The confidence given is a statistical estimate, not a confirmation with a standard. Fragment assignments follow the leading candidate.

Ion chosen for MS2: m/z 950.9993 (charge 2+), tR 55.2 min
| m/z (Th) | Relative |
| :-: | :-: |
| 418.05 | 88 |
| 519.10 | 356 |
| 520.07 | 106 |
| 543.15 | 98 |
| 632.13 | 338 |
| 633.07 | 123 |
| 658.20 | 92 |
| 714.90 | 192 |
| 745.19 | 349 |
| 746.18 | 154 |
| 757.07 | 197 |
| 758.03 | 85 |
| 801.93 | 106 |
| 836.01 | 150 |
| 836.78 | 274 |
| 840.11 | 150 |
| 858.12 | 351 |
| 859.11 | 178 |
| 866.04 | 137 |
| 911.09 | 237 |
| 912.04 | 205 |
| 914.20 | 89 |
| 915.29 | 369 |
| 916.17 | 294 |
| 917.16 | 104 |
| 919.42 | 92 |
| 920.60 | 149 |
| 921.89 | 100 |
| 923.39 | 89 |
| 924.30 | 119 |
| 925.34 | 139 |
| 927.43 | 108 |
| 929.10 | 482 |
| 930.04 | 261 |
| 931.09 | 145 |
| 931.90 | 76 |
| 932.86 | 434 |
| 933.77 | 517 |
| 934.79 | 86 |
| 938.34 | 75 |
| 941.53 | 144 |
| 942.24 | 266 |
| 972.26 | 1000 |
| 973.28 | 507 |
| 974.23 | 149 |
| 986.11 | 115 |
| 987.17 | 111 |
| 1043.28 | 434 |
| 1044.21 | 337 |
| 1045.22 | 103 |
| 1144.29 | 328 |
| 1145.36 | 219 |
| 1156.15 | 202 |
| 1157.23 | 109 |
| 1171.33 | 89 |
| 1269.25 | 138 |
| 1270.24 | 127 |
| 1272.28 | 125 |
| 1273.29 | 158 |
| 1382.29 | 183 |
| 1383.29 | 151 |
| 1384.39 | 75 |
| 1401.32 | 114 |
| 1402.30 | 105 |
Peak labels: 972.26 = y10+, 973.28 = y10+ isotope, 929.10 = b9+, 1043.28 = y11+, 915.29 = y9+, 519.10 = y5+, 858.12 = b8+ or y8+, 745.19 = y7+, 632.13 = y6+, 1044.21 = y11+ isotope, 1144.29 = y12+, 930.04 = b9+ isotope, 911.09 = b9-H2O+, 1145.36 = y12+ isotope, 1156.15 = b12+, 757.07 = b7+, 1382.29 = b14+, 746.18 = y7+ isotope, 1383.29 = b14+ isotope, 840.11 = b8-H2O+, 1269.25 = b13+, 1270.24 = b13+ isotope, 1272.28 = y13+, 633.07 = y6+ isotope, 986.11 = b10+, 1401.32 = y14+, 1157.23 = b12+ isotope, 520.07 = y5+ isotope, 1402.30 = y14+ isotope, 418.05 = y4+, 758.03 = b7+ isotope
Candidates:
- VAEAEEQTAGGLLLTEAAK, probability 0.99
PTMs: none
Theoretical neutral mass: 1899.9789 Da
Share of listed intensity explained: 60%
Cleavages seen: 10 of 18
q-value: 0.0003
Precursor neutral mass: 1899.984 Da
Order taken from the database: V1-E5, G11-L12, E16-K19

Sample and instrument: The peptides result from digestion with trypsin. Dissociation method: CID. Expect fragment mass errors of up to 0.5 m/z.